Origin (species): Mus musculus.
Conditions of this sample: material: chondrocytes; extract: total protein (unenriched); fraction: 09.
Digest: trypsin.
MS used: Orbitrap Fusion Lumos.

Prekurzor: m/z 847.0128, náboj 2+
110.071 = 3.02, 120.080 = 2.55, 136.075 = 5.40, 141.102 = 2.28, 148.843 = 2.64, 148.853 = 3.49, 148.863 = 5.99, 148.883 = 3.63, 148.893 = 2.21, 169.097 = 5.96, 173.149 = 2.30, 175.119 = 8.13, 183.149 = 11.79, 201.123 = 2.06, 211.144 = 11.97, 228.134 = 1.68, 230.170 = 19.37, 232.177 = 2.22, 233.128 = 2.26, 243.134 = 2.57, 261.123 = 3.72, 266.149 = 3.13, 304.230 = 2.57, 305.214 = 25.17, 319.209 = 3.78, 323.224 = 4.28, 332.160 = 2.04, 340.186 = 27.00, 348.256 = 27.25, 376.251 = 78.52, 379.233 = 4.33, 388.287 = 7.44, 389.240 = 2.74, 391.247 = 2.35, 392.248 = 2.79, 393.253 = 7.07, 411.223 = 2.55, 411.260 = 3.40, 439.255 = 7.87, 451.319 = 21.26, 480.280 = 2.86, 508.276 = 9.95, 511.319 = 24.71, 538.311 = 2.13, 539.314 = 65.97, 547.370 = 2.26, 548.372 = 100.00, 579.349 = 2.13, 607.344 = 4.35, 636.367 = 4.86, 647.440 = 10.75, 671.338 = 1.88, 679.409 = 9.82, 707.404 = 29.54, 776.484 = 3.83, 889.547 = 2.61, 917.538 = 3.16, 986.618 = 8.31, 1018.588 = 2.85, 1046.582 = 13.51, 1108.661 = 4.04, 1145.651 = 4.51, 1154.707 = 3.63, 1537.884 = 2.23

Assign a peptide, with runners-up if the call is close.
1. [+304.2071]-AYPAPLEVPK[+304.2071] (prob. 99%)

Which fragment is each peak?
136.075 [imm Y], 141.102 [int. PA-28], 169.097 [int. PA], 183.149 [int. PL-28], 211.144 [int. PL], 233.128 [int. YP-28], 243.134 [int. LE], 261.123 [int. YP], 266.149 [int. PAP], 305.214 [intact tag], 332.160 [int. YPA], 340.186 [int. PLE], 348.256 [a(1)], 376.251 [b(1)], 379.233 [int. PAPL], 411.223 [int. APLE], 439.255 [int. PLEV], 451.319 [y(1)], 508.276 [int. PAPLE], 511.319 [a(2)], 539.314 [b(2)], 548.372 [y(2)], 607.344 [int. PAPLEV], 636.367 [b(3)], 647.440 [y(3)], 679.409 [a(4)], 707.404 [b(4)], 776.484 [y(4)], 889.547 [a(6)], 917.538 [b(6)], 986.618 [y(6)], 1018.588 [a(7)], 1046.582 [b(7)], 1145.651 [b(8)], 1154.707 [y(8)]

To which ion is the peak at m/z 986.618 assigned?
The signal at m/z 986.618 corresponds to y(6), namely the last 6 residues (PLEVPK), charge 1+.

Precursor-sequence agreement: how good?
The calculated value is m/z 847.0126, and the resulting error is +0.2 ppm.

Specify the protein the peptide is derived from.
26S proteasome non-ATPase regulatory subunit 1 (Psmd1, Q3TXS7), residues 812 to 821.